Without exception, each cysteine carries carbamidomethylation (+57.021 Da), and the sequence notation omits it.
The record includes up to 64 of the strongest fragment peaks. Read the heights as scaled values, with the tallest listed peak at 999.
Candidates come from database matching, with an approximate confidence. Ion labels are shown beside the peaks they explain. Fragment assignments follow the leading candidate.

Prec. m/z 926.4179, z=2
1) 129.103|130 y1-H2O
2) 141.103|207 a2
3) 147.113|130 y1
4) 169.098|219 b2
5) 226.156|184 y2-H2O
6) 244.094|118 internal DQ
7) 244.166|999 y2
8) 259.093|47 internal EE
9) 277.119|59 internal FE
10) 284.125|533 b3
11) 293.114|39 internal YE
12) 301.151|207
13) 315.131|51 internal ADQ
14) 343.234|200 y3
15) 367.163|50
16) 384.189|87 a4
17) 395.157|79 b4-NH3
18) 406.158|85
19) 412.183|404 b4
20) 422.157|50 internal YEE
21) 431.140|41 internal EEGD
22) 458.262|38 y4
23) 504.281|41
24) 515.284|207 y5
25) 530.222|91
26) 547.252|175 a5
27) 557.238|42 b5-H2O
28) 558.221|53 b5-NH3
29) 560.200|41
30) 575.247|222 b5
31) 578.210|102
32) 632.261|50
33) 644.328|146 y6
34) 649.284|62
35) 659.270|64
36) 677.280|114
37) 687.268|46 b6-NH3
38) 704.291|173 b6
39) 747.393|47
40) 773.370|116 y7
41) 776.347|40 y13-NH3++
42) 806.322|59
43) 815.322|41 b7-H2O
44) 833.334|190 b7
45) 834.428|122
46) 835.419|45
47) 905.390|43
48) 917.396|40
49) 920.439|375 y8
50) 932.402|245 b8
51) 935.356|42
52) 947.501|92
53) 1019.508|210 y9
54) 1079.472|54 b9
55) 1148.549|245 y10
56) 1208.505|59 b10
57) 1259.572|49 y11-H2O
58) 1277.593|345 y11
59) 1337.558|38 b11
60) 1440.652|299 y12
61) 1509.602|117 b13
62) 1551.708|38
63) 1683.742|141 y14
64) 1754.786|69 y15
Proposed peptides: {"PADQYEEVFEEGDVPK": 0.99}
Modifications: none
Formula: C82H118N18O31
Calculated mass: 1850.8210 Da
Precursor error: +0.1 ppm
Protein: Pyruvate carboxylase (SMACR_05967, A0A8S8ZUM7)
Location: 6-21
Observed mass: 1850.821 Da
Order taken from the database: none

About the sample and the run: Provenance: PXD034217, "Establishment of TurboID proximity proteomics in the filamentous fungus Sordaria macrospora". The sample originates from Sordaria macrospora. Sample conditions: material: mycelium; medium: Sordaria Westergaard's medium with 50 nM biotin and 40 mg/L arginine; time: 4 days growth; treatment: biotin boost 10 µM, 30 min; extract: biotin affinity purification (Strep-Tactin). Protease used: trypsin. Mass spectrometer used: Q Exactive HF. Fragment peaks have been charge-reduced to 1+ wherever their charge could be determined.